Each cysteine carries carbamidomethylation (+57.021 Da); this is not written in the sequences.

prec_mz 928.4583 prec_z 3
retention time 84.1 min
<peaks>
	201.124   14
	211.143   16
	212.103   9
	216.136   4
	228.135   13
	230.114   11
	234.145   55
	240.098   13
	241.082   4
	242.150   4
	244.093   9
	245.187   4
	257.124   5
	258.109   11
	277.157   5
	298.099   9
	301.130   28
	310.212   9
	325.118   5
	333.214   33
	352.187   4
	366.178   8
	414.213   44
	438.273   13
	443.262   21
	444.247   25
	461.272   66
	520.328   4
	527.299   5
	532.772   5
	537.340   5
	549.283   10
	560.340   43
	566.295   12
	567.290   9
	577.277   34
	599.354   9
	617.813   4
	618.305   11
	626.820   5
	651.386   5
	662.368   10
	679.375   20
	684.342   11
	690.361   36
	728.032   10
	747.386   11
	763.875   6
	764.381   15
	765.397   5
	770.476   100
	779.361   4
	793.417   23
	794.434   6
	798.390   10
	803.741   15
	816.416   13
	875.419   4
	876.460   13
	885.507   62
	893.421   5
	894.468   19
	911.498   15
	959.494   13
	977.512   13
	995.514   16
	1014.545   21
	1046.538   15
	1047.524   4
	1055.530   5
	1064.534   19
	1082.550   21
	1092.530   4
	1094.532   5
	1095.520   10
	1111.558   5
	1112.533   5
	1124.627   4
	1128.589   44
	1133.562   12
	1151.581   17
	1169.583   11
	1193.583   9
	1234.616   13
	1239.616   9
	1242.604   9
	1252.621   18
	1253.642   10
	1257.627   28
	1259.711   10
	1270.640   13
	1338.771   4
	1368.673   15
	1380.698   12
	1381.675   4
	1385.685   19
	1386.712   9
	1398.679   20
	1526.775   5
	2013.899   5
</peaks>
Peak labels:
- 201.124: b2
- 211.143: internal PI
- 212.103: internal TQ-H2O
- 216.136: y2-H2O
- 228.135: internal LN
- 230.114: internal TQ
- 234.145: y2
- 240.098: internal QE-H2O
- 244.093: internal EN
- 257.124: internal QQ
- 258.109: internal QE
- 310.212: internal PIV
- 333.214: y3
- 366.178: internal IDH
- 438.273: internal PIVQ
- 443.262: y8 2+
- 444.247: y4-NH3
- 461.272: y4
- 532.772: b10-H2O 2+
- 537.340: internal PIVQV
- 560.340: y5
- 566.295: b5
- 626.820: b12-H2O 2+
- 651.386: a6
- 679.375: b6
- 684.342: y12-H2O 2+
- 763.875: b14 2+
- 770.476: y7
- 793.417: b7
- 876.460: b8-H2O
- 885.507: y8
- 894.468: b8
- 977.512: b9-H2O
- 995.514: b9
- 1014.545: y9
- 1064.534: b10-H2O
- 1082.550: b10
- 1111.558: y10-NH3
- 1112.533: b20 2+
- 1128.589: y10
- 1151.581: b11-H2O
- 1169.583: b11
- 1239.616: y11-H2O
- 1252.621: b12-H2O
- 1257.627: y11
- 1270.640: b12
- 1368.673: y12-NH3
- 1381.675: b13-NH3
- 1385.685: y12
- 1398.679: b13
- 2013.899: b18
Proposed sequence: SIIDHLNTTSSTQQENEDPIVQVSK
Reliability: 99%
PTMs: none
Chemical formula: C116H191N33O46
Theoretical neutral mass: 2782.3621 Da
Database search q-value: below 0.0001
Precursor neutral mass: 2782.353 Da

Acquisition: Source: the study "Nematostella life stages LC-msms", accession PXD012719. Sample from Nematostella vectensis. The peptides come from proteins digested with trypsin. Instrument: Q Exactive; fragmentation: HCD.